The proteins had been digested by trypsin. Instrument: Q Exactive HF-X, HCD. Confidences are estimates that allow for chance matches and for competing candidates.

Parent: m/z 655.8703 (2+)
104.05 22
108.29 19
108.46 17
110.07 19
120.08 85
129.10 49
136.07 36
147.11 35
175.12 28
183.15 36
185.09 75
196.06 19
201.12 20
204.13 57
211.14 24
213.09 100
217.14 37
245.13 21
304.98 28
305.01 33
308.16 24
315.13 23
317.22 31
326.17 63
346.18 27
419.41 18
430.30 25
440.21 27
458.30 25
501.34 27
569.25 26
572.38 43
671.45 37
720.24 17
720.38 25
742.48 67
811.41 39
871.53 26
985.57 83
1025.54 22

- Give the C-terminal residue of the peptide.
  Lysine (K)

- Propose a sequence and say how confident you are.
  DPINEAVAALLGK
Estimated confidence: 0.99
Next best: n/a

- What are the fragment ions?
  y(1)-H2O	129.10
y(1)	147.11
internal PI-CO	183.15
a(2)	185.09
y(2)	204.13
internal PI	211.14
b(2)	213.09
b(3)-H2O	308.16
y(3)	317.22
b(3)	326.17
y(4)	430.30
b(4)	440.21
y(5)	501.34
b(5)	569.25
y(6)	572.38
y(7)	671.45
y(8)	742.48
y(9)	871.53
y(10)	985.57

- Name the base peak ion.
  m/z: 213.09 | Ion: b(2) | Description: the first 2 residues (DP), charge 1+

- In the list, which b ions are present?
  b2, b3, b4 and b5.

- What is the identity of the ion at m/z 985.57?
  The ion y(10) gives the peak at m/z 985.57; it corresponds to the last 10 residues (NEAVAALLGK), charge 1+.